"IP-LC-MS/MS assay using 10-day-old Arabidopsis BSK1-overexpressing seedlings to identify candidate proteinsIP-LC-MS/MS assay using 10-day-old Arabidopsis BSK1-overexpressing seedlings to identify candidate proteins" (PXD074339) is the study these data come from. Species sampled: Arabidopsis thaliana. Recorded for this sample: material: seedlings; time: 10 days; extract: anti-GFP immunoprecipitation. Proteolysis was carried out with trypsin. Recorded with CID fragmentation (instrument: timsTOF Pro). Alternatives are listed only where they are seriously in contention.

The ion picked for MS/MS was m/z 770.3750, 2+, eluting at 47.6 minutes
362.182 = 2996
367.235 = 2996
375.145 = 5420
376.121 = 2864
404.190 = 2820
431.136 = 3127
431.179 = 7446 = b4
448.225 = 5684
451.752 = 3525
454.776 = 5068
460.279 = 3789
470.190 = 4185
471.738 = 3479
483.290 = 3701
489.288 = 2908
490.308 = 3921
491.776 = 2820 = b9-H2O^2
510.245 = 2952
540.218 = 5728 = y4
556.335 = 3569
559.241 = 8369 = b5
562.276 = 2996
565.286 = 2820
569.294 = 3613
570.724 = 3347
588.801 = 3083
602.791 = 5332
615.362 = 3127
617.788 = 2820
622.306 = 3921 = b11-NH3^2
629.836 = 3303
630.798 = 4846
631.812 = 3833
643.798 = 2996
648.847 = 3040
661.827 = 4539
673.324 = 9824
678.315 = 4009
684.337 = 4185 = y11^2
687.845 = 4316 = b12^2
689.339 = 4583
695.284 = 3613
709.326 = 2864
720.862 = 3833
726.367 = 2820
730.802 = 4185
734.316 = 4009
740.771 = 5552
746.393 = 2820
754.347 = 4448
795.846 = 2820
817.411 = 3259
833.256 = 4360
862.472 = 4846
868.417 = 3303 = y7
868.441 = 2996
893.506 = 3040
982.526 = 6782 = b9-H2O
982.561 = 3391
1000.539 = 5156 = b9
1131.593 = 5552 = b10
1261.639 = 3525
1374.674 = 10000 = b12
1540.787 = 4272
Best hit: ATEEQLKTVMENF (0.99)
PTMs: none; Calculated monoisotopic mass: 1538.7287 Da; Mass error: +4.4 ppm; Explained intensity: 25%; Protein: Albumin (ALB, P02769); Residues: 562-574; Protein's organism: Bos taurus; Cleavage: one end was not made by the enzyme